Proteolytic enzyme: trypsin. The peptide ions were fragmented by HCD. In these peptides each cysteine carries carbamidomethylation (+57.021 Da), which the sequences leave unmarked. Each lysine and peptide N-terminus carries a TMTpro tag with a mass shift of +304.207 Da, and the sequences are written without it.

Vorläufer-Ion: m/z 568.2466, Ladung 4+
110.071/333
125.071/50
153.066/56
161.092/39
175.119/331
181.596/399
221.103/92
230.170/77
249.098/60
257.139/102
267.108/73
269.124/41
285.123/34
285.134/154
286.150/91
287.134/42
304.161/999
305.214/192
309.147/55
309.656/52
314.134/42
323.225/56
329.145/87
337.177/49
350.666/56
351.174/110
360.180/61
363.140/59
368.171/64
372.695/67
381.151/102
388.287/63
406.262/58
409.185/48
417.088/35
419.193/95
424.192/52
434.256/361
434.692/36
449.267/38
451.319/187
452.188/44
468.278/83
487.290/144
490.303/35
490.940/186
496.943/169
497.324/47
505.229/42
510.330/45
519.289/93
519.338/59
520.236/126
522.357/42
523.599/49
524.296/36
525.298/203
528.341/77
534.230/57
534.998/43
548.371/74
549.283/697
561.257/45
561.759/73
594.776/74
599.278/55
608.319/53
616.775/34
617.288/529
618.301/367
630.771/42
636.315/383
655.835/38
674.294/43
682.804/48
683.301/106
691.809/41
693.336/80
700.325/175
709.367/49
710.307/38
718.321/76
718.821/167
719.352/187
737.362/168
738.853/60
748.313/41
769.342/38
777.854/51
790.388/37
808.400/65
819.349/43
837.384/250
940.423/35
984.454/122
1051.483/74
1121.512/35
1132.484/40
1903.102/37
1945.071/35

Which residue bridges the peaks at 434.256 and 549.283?
The spacing of 115.027 matches aspartate (D), whose residue mass is 115.027.

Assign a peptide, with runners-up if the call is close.
EDSTANEHFHT[Phospho]PTDER, probability 99%

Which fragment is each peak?
304.16 y2+ | 549.28 b2+ | 617.29 y5+ | 636.32 b3+ | 618.30 b3-H2O+ | 434.26 b1+ | 110.07 immonium H | 175.12 y1+ | 837.38 y7-H3PO4+ | 305.21 whole tag | 719.35 b4-H2O+ | 700.33 y6-H3PO4+ | 737.36 b4+ | 285.13 internal-HF | 520.24 y4+ | 984.45 y8-H3PO4+ | 381.15 internal-NEH | 257.14 internal-HF-CO | 286.15 y2-H2O+ | 718.32 y12-H3PO4++ | 594.78 b8++ | 1051.48 b7+ | 267.11 internal-EH | 808.40 b5+ | 249.10 internal-EH-H2O | 363.14 internal-NEH-H2O | 406.26 a1+ | 350.67 y6-H3PO4++ | 309.15 y5++ | 599.28 y5-H2O+ | 608.32 a3+ | 709.37 a4+ | 682.80 y11-H3PO4++ | 561.26 y9-H3PO4++ | 452.19 internal-ANEH | 287.13 y2-NH3+ | 314.13 internal-PTD | 790.39 b5-H2O+ | 1121.51 y9-H3PO4+

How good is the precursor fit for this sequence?
Error in ppm: -1.6 (calculated m/z 568.2475).

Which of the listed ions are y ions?
y1, y2, y4 and y5.